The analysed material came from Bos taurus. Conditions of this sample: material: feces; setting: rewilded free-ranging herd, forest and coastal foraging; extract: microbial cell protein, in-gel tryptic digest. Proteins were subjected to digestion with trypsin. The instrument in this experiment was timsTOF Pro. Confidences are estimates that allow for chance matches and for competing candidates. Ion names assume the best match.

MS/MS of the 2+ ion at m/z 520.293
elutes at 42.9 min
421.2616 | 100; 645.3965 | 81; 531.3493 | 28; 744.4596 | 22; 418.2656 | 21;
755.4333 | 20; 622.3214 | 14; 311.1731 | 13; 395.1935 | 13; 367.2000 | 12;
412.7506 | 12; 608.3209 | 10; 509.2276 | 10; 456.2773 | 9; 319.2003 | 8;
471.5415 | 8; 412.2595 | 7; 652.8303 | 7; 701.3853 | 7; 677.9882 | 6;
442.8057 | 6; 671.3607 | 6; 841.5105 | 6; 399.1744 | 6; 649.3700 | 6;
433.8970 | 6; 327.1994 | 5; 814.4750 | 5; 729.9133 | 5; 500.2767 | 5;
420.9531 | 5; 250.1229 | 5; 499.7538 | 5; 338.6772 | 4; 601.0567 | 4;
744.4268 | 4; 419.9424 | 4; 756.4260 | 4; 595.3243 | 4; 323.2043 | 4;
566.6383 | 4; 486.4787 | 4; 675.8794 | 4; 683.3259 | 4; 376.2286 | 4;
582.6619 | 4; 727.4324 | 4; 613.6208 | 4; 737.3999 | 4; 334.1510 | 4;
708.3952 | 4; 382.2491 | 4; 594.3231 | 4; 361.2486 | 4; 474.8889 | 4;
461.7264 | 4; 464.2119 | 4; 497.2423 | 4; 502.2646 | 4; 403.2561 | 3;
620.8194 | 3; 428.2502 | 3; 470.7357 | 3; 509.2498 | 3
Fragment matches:
ion	m/z
y(3)	319.20
y(4)	418.27
y(5)	531.35
y(6)	645.40
y(6)++	323.20
y(7)	744.46
y(8)	841.51
y(8)++	421.26
b(4)	395.19
b(5)	509.23
b(6)	622.32
y(7)-NH3	727.43
y(8)-H2O++	412.26
y(8)-NH3++	412.75
a(4)	367.20
a(6)	594.32
internal-PVN	311.17
internal-NIVT	428.25
Top hit: (pyro)-QSPVNIVTAK (0.99)
Modified residues: cyclisation to pyroglutamate on the N-terminus
Elemental formula: C46H78N12O15
Calculated monoisotopic mass: 1038.5710 Da
Share of listed intensity explained: 60%
Bond coverage: 6 of 9
Order not fixed by the main ion series: Q1-S2, T8-K10